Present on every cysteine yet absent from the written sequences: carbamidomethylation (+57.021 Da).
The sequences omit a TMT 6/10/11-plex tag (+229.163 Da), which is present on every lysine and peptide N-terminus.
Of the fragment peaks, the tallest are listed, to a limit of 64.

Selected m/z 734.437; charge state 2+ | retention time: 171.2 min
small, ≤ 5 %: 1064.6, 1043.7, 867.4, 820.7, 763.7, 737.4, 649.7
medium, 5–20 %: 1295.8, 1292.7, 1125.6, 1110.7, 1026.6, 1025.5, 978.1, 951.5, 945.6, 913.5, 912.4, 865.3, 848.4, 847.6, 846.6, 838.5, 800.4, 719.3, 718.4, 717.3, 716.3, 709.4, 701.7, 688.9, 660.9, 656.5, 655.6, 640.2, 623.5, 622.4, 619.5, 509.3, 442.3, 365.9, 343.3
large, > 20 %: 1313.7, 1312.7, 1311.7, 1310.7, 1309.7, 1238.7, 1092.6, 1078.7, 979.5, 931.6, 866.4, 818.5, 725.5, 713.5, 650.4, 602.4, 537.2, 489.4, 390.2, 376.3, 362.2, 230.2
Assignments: y(5) at 818.5; y(1) at 376.3; b(6) at 979.5; b(7) at 1092.6; y(7) at 1078.7; b(5) at 866.4; b(3) at 650.4; y(3) at 602.4; b(2) at 537.2; y(2) at 489.4; y(6) at 931.6; prec-H2O++ at 725.5; b(1) at 390.2; y(4)-H2O at 713.5; a(1) at 362.2; a(3) at 622.4; a(2) at 509.3; b(5)-H2O at 848.4; b(4)-H2O at 719.3; a(5) at 838.5; a(4) at 709.4; a(6) at 951.5; b(4) at 737.4; a(7) at 1064.6; b(5) isotope at 867.4
Putative peptide: CFLSELIK
Probability correct: 99%
PTMs: only the fixed ones
Elemental formula: C62[13C]8H116N12[15N]2O17S
Theoretical neutral mass: 1466.8573 Da
Matched intensity: 64%
Neutral mass: 1466.859 Da
Stretches of unproven order: none

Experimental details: Organism: Homo sapiens. Sample conditions: run type: fraction series; strain: Jurkat; material: cells; health: T-cell acute lymphoblastic leukemia cell line; time: 4 hours; tmt channels: vehicle (DMSO) x3, ALV1 1 µM, ALV2 1 µM; fraction: 3. Protease for the digest: trypsin. Instrument and fragmentation method: Orbitrap Fusion Lumos, CID. Fragment m/z values are accurate only to about 0.5.